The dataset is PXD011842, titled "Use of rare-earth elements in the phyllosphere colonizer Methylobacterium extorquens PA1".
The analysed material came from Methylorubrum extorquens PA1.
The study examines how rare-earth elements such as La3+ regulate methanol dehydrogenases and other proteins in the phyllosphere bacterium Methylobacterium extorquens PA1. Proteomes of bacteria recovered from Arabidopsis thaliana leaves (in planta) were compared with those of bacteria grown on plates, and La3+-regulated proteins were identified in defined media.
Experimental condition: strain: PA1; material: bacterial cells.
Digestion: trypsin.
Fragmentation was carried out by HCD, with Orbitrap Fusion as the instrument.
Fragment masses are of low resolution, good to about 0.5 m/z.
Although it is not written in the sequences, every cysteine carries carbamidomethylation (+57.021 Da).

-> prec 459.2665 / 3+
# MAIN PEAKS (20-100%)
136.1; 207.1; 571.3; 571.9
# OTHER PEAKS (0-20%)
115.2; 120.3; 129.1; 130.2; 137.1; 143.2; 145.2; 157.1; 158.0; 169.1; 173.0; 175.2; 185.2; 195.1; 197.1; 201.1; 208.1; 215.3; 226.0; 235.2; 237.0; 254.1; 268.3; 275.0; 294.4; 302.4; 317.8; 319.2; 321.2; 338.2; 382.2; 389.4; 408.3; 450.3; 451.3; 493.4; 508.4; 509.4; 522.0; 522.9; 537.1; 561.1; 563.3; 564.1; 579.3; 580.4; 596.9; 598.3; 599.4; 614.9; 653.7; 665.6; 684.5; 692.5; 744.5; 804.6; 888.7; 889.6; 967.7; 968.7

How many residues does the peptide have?
It has 12 residues.

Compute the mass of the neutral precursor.
The expression (m/z − 1.00728) × 3 evaluates to 1374.778 Da.

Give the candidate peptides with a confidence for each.
AYPRPVLAGLYR
Probability correct: 0.99
Not ruled out: n/a

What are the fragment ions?
m/z 136.1: immonium Y
m/z 175.2: y1+
m/z 207.1: a2+
m/z 235.2: b2+
m/z 451.3: y3+
m/z 508.4: y4+
m/z 509.4: y4+ M+1
m/z 563.3: y10-NH3++
m/z 571.3: y10++
m/z 579.3: y5+
m/z 580.4: y5+ M+1
m/z 684.5: b6+
m/z 692.5: y6+
m/z 888.7: y8+
m/z 889.6: y8+ M+1

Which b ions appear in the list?
b2 and b6.